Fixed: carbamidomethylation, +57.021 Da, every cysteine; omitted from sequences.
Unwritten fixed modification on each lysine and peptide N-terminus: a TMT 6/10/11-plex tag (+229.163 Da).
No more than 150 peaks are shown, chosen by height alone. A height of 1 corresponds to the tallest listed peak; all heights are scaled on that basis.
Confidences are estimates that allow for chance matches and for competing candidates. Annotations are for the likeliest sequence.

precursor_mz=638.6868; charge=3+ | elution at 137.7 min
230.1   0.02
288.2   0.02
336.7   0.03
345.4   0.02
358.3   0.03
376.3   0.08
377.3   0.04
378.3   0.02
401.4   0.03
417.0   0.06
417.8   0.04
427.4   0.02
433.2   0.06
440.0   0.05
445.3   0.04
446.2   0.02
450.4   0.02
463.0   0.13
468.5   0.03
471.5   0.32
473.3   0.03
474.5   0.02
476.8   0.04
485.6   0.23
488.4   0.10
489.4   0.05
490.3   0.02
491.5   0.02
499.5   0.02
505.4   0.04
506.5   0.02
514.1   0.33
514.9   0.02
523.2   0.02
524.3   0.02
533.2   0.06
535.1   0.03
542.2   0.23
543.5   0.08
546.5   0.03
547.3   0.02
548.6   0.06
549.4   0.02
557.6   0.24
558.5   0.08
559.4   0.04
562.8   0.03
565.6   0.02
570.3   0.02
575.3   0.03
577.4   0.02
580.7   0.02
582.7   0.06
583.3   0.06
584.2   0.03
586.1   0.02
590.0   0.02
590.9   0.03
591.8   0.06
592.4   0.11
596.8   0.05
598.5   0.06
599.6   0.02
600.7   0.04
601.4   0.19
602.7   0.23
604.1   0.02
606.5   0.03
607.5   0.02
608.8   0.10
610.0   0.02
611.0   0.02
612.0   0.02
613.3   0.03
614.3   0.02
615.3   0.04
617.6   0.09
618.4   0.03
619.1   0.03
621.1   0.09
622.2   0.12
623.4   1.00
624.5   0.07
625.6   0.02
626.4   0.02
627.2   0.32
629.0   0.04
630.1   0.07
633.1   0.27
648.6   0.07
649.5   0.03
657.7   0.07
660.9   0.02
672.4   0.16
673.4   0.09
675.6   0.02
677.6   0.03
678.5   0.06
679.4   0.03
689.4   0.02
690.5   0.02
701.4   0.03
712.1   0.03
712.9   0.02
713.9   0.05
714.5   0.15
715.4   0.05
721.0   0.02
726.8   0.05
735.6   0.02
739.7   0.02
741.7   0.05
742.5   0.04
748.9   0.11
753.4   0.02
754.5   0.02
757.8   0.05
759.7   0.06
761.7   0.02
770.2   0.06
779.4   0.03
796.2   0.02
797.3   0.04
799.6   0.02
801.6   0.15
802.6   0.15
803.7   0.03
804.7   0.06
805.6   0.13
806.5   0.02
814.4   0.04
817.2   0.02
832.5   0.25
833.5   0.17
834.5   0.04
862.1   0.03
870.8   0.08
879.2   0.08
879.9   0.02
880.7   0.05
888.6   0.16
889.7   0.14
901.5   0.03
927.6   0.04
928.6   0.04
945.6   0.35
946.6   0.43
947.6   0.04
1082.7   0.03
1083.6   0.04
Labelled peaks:
488.4: y4+
601.4: y5+ +L
714.5: y6+ +L
801.6: y7+ +S
888.6: y8+ +S
945.6: y9+ +G
1082.7: y10+ +H
542.2: y10++
622.2: y11++ +C
358.3: b1+ +Q
445.3: b2+ +S
672.4: b4+ +LN
832.5: b5+ +C
485.6: b6++ +H
514.1: b7++ +G
557.6: b8++ +S
633.1: prec-H2O+++
673.4: b4+ 13C
715.4: y6+ 13C
833.5: b5+ 13C
Call: QSLNCHGSSLLSLLR
Confidence in the match: 99%
Mods: only the fixed ones
Mass error: +1.6 ppm
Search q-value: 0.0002
Stretches of unproven order: L3-N4, S12-R15

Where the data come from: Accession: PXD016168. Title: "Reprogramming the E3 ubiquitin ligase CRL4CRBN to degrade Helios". The sample was obtained from Homo sapiens. Conditions of this sample: run type: fraction series; strain: Jurkat; material: cells; health: T-cell acute lymphoblastic leukemia cell line; time: 4 hours; tmt channels: vehicle (DMSO) x3, ALV1 1 µM, ALV2 1 µM; fraction: 21. Peptides were produced with trypsin as the protease. Mass spectrometer Orbitrap Fusion Lumos, fragmentation CID. The fragment scans are low resolution (about ±0.5 m/z).